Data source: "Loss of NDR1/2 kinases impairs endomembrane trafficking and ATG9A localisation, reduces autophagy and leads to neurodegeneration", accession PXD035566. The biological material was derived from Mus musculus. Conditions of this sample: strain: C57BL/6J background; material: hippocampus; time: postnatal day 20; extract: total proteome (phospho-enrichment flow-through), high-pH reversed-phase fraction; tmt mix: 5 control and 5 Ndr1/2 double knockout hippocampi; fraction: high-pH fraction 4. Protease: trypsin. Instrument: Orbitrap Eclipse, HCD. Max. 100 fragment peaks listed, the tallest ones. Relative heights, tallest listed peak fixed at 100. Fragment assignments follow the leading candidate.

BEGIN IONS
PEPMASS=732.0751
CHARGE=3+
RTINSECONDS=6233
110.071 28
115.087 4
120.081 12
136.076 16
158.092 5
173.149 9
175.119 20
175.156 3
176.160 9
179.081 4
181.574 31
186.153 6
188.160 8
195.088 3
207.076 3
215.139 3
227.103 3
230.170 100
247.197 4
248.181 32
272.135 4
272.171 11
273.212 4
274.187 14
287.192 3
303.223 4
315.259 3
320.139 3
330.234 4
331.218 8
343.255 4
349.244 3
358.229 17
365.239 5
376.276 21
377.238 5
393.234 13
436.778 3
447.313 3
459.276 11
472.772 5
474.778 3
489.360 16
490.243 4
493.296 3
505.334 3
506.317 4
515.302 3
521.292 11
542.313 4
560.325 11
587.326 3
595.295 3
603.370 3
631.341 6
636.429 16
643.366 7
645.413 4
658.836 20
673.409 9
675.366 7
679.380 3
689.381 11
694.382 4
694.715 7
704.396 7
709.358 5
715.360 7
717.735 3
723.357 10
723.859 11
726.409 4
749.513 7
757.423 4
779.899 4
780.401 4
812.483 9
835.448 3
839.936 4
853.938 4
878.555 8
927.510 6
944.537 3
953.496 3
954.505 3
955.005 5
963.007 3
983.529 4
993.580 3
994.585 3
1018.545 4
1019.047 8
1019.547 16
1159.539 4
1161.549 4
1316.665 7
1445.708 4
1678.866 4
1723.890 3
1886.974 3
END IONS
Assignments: F immonium (120.081); whole tag (230.170); a1 (303.223); b1 (331.218); b2 (459.276); b6^2 (472.772); y2 (489.360); b3-18 (542.313); b3 (560.325); y3 (636.429); a4 (645.413); b9^2 (658.836); b4 (673.409); b10^2 (723.357); b10^2 iso1 (723.859); y4 (749.513); b11^2 (779.899); b11^2 iso1 (780.401); b5-17 (812.483); y5 (878.555); b6-17 (927.510); b6 (944.537); y6 (993.580); y6 iso1 (994.585); b9 (1316.665); b10 (1445.708)
First choice: (+229.16)-TQTLRDQEDEIFK(+229.16)L, probability 0.99
Mods: a TMT 6/10/11-plex tag on the N-terminus and a TMT 6/10/11-plex tag on K13
Formula: C91[13C]8H162N22[15N]2O31
Error: -0.6 ppm
Bonds covered: 10 of 13
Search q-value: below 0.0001
Neutral mass: 2193.203 Da